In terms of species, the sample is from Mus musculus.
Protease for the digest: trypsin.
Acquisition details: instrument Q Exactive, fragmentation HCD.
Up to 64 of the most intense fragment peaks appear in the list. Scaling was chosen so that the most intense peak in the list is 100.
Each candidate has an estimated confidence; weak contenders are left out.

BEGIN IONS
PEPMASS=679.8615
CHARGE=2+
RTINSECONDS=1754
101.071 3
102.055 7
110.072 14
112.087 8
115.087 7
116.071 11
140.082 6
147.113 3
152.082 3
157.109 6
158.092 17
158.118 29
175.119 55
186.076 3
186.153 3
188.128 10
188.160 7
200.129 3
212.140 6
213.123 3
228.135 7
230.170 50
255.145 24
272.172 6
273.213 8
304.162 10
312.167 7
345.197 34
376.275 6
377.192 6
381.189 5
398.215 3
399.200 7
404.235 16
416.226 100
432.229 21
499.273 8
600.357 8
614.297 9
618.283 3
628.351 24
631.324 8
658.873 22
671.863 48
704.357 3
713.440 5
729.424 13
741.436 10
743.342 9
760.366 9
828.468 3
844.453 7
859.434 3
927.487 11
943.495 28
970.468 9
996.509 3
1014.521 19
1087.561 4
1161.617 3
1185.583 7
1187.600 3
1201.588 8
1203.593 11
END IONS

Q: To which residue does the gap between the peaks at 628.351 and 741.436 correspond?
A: Gap 113.085: leucine or isoleucine (L/I), residue mass 113.084.

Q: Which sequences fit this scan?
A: (tmt)-DSPVLSN(deam)SGPR
Probability: 99%

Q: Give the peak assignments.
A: 416.226 = y4 | 175.119 = y1 | 230.170 = cleaved tag | 345.197 = b1 | 943.495 = b7 | 628.351 = b4 | 255.145 = y2-NH3 | 432.229 = b2 | 1014.521 = y10 | 158.092 = y1-NH3 | 404.235 = a2 | 927.487 = y9 | 741.436 = b5 | 600.357 = a4 | 112.087 = R-NH3 immonium | 312.167 = y3-NH3 | 399.200 = y4-NH3 | 272.172 = y2 | 157.109 = y1-H2O | 713.440 = a5 | 398.215 = y4-H2O | 828.468 = b6 | 618.283 = y6 | 996.509 = y10-H2O

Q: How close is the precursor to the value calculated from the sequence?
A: Theory gives m/z 679.8593; the error is then +3.2 ppm.

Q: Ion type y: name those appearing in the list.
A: y1, y2, y4, y6, y9 and y10.